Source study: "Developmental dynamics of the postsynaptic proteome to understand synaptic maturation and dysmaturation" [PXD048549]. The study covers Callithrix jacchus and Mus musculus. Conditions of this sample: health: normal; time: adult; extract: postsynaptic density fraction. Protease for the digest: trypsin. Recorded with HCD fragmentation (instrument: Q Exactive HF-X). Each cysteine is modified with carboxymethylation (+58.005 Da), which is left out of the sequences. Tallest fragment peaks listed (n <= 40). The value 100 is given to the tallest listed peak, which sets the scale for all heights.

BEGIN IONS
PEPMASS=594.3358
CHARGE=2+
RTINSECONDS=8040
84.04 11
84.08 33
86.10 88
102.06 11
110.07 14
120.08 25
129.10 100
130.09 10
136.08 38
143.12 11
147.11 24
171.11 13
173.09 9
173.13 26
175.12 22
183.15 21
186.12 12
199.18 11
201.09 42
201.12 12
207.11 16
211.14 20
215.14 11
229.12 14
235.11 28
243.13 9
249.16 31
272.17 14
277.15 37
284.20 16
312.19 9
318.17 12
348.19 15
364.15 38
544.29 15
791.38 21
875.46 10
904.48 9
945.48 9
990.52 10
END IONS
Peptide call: GLLIEETEKR (50%) or AVLLTGEQGTAK (25%)
Fragment assignments (best match):
- 86.10: imm. L/I
- 84.08: imm. K-NH3
- 175.12: y1
- 791.38: y6
- 284.20: b3
- 171.11: b2
- 102.06: imm. E
- 84.04: imm. E-H2O
- 143.12: a2
- 904.48: y7